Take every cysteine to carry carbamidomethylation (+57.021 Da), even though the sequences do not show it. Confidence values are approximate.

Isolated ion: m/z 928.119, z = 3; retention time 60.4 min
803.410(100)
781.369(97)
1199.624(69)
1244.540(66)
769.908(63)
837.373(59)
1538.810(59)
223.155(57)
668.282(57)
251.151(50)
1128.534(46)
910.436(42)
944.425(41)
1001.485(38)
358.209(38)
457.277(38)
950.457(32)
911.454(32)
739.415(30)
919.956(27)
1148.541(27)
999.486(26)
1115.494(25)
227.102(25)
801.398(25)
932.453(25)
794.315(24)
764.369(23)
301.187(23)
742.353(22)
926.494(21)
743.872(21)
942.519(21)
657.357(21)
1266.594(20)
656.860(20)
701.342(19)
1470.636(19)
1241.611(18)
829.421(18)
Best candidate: HIDCAAIYGNEPEIGEALKEDVGPGK (confidence 99%)
PTMs: only the fixed ones; Molecular formula: C120H188N32O42S; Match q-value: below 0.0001; Protein: Aldo-keto reductase family 1 member A1 (AKR1A1, P14550); Measured neutral mass: 2781.335 Da
Peak annotations: 781.37 b_7+ | 1199.62 y_12+ | 1244.54 b_11+ | 769.91 y_15++ | 1538.81 y_15+ | 223.16 a_2+ | 668.28 b_6+ | 251.15 b_2+ | 944.43 b_8+ | 1001.49 y_19++ | 358.21 y_4+ | 457.28 y_5+ | 911.45 y_18-NH3++ | 919.96 y_18++ | 1115.49 b_10+ | 227.10 int EP | 301.19 y_3+ | 942.52 y_9+ | 657.36 y_13++ 13C | 1266.59 y_24++ | 656.86 y_13++ | 701.34 y_7+ | 1470.64 b_13+

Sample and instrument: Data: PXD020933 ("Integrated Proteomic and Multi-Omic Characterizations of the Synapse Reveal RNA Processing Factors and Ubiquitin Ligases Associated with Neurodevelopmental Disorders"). Species in the dataset: Homo sapiens and Mus musculus. Experimental condition: strain: hiPSC-derived induced neurons; material: induced neurons; time: 3 weeks; extract: postsynaptic density fraction. Protease used: trypsin. The instrument was Q Exactive, and the fragmentation method was HCD.